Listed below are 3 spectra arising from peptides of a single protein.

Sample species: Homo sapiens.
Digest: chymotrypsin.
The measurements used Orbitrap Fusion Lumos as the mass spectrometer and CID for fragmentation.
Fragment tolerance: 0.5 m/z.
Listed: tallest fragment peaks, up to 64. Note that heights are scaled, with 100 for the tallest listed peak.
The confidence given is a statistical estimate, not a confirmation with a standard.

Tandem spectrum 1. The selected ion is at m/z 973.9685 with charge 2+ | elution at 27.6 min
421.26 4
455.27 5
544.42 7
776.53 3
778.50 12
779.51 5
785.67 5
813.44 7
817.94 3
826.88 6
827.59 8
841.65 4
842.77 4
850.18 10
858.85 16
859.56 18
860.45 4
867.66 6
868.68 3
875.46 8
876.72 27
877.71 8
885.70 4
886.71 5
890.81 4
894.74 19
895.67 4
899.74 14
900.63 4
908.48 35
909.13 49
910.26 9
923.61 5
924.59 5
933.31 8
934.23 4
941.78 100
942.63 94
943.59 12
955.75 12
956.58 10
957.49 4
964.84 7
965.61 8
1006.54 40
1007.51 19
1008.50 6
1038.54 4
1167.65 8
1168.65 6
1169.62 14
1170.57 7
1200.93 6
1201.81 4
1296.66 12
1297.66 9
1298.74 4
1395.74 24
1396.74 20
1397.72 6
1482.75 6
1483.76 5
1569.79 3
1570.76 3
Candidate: KGETKSFYPEEVSSM[+15.9949]VL (0.99)
Fragment assignments:
421.26 4 unknown
455.27 5 unknown
544.42 7 b5
776.53 3 unknown
778.50 12 b7
779.51 5 b7 M+1
785.67 5 unknown
813.44 7 unknown
817.94 3 unknown
826.88 6 unknown
827.59 8 unknown
841.65 4 unknown
842.77 4 unknown
850.18 10 unknown
858.85 16 b15++
859.56 18 unknown
860.45 4 unknown
867.66 6 unknown
868.68 3 unknown
875.46 8 unknown
876.72 27 unknown
877.71 8 unknown
885.70 4 unknown
886.71 5 unknown
890.81 4 unknown
894.74 19 unknown
895.67 4 unknown
899.74 14 unknown
900.63 4 unknown
908.48 35 b16++
909.13 49 unknown
910.26 9 unknown
923.61 5 b8-H2O
924.59 5 b8-NH3
933.31 8 unknown
934.23 4 unknown
941.78 100 unknown
942.63 94 unknown
943.59 12 unknown
955.75 12 unknown
956.58 10 unknown
957.49 4 unknown
964.84 7 unknown
965.61 8 unknown
1006.54 40 y9
1007.51 19 y9 M+1
1008.50 6 unknown
1038.54 4 b9
1167.65 8 b10
1168.65 6 b10 M+1
1169.62 14 y10
1170.57 7 y10 M+1
1200.93 6 unknown
1201.81 4 unknown
1296.66 12 b11
1297.66 9 b11 M+1
1298.74 4 unknown
1395.74 24 b12
1396.74 20 b12 M+1
1397.72 6 unknown
1482.75 6 b13
1483.76 5 b13 M+1
1569.79 3 b14
1570.76 3 b14 M+1

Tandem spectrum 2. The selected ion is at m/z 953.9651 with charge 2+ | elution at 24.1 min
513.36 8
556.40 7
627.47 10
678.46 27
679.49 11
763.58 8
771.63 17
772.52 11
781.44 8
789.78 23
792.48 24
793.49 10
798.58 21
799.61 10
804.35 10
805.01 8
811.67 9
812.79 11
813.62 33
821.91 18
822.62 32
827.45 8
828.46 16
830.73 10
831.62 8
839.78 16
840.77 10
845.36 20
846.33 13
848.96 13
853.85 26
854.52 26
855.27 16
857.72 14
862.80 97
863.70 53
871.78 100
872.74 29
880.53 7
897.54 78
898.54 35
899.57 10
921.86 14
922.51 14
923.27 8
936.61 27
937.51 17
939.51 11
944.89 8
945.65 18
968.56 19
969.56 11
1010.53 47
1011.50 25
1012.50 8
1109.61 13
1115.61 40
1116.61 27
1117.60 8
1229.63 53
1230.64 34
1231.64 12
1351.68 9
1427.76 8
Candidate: IGDAAKNQVAM[+15.9949]NPTNTVF (0.99)
Fragment assignments:
513.36 8 unknown
556.40 7 b6
627.47 10 unknown
678.46 27 y6
679.49 11 y6 M+1
763.58 8 unknown
771.63 17 b15++
772.52 11 unknown
781.44 8 b8-NH3
789.78 23 unknown
792.48 24 y7
793.49 10 y7 M+1
798.58 21 b8
799.61 10 b8 M+1
804.35 10 unknown
805.01 8 unknown
811.67 9 y15++
812.79 11 unknown
813.62 33 unknown
821.91 18 unknown
822.62 32 unknown
827.45 8 unknown
828.46 16 unknown
830.73 10 unknown
831.62 8 unknown
839.78 16 unknown
840.77 10 unknown
845.36 20 unknown
846.33 13 unknown
848.96 13 unknown
853.85 26 unknown
854.52 26 unknown
855.27 16 unknown
857.72 14 unknown
862.80 97 unknown
863.70 53 unknown
871.78 100 b17++
872.74 29 unknown
880.53 7 b9-NH3
897.54 78 b9
898.54 35 b9 M+1
899.57 10 unknown
921.86 14 unknown
922.51 14 unknown
923.27 8 unknown
936.61 27 unknown
937.51 17 unknown
939.51 11 y8
944.89 8 precursor-H2O++
945.65 18 unknown
968.56 19 b10
969.56 11 b10 M+1
1010.53 47 y9
1011.50 25 y9 M+1
1012.50 8 unknown
1109.61 13 y10
1115.61 40 b11
1116.61 27 b11 M+1
1117.60 8 unknown
1229.63 53 b12
1230.64 34 b12 M+1
1231.64 12 unknown
1351.68 9 y12
1427.76 8 b14

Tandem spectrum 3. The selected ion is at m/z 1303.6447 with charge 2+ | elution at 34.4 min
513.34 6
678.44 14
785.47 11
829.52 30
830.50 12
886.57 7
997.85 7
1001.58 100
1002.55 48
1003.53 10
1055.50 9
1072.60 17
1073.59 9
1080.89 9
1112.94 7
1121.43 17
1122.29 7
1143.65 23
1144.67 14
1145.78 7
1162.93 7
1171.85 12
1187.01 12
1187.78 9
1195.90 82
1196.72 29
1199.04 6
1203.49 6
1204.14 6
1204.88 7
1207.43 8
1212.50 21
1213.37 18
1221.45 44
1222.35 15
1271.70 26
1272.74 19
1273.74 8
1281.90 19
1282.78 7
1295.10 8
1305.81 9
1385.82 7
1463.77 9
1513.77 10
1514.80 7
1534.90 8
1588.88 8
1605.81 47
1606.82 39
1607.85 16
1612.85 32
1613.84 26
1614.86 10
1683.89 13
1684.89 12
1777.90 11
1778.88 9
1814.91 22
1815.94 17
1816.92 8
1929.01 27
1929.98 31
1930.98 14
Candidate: TDTERLIGDAAKNQVAMNPTNTVF (0.99)
Fragment assignments:
513.34 6 unknown
678.44 14 y6
785.47 11 unknown
829.52 30 b7
830.50 12 b7 M+1
886.57 7 b8
997.85 7 unknown
1001.58 100 b9
1002.55 48 b9 M+1
1003.53 10 unknown
1055.50 9 b10-NH3
1072.60 17 b10
1073.59 9 b10 M+1
1080.89 9 y20++
1112.94 7 unknown
1121.43 17 unknown
1122.29 7 unknown
1143.65 23 b11
1144.67 14 b11 M+1
1145.78 7 unknown
1162.93 7 unknown
1171.85 12 b22++
1187.01 12 unknown
1187.78 9 unknown
1195.90 82 y22++
1196.72 29 unknown
1199.04 6 unknown
1203.49 6 y11-H2O
1204.14 6 unknown
1204.88 7 unknown
1207.43 8 unknown
1212.50 21 unknown
1213.37 18 unknown
1221.45 44 y11 or b23++
1222.35 15 unknown
1271.70 26 b12
1272.74 19 b12 M+1
1273.74 8 unknown
1281.90 19 unknown
1282.78 7 unknown
1295.10 8 unknown
1305.81 9 unknown
1385.82 7 b13
1463.77 9 y13
1513.77 10 b14
1514.80 7 b14 M+1
1534.90 8 y14
1588.88 8 y15-NH3
1605.81 47 y15
1606.82 39 y15 M+1
1607.85 16 unknown
1612.85 32 b15
1613.84 26 b15 M+1
1614.86 10 unknown
1683.89 13 b16
1684.89 12 b16 M+1
1777.90 11 y17
1778.88 9 y17 M+1
1814.91 22 b17
1815.94 17 b17 M+1
1816.92 8 unknown
1929.01 27 b18
1929.98 31 b18 M+1
1930.98 14 unknown

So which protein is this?
Heat shock cognate 71 kDa protein (HSPA8, P11142).

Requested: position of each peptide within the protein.
TDTERLIGDAAKNQVAMNPTNTVF (45-68), IGDAAKNQVAMNPTNTVF (51-68), KGETKSFYPEEVSSMVL (108-124).

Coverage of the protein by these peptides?
The sequence coverage is 41 of 646 residues, equal to 6%.